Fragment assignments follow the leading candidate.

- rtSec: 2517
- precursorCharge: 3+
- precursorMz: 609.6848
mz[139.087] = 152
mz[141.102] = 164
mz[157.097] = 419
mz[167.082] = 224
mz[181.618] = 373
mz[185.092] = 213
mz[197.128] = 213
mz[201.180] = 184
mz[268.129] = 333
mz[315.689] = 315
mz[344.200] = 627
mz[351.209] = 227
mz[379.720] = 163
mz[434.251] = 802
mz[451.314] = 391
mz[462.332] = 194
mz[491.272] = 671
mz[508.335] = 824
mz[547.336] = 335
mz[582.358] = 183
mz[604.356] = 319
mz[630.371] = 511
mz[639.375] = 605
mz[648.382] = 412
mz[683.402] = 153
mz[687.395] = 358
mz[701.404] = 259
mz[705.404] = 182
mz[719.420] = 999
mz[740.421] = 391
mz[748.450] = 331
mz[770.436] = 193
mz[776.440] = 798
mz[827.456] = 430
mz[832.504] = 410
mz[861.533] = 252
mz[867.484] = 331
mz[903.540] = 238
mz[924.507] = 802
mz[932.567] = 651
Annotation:
- 157.097: PS-CO internal
- 167.082: PS-H2O internal
- 185.092: PS internal
- 434.251: b1
- 451.314: y1
- 547.336: b2
- 630.371: b3-H2O
- 639.375: y2
- 648.382: b3
- 701.404: b4-H2O
- 719.420: b4
- 740.421: y3
- 827.456: y4
- 832.504: b5
- 903.540: b6
- 924.507: y5
Candidate sequences: {"[+304.2054]-EITALAPSTM[+57.0215]K[+304.2054]": "70%"}
Precursor neutral mass: 1826.033 Da

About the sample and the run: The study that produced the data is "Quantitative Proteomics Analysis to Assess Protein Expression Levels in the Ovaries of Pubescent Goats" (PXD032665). Organism of origin: Capra hircus. Ovarian proteins extracted, trypsin digested, iTRAQ labelled and pooled; Easy-nLC 1200 C18 nano-LC (60 min gradient) coupled to Orbitrap Exploris 480, nano-ESI positive, data-dependent acquisition with HCD. Conditions of this sample: strain: Anhui white goat; material: ovary; itraq mix: prepubertal and pubertal ovaries. Cleaved with trypsin.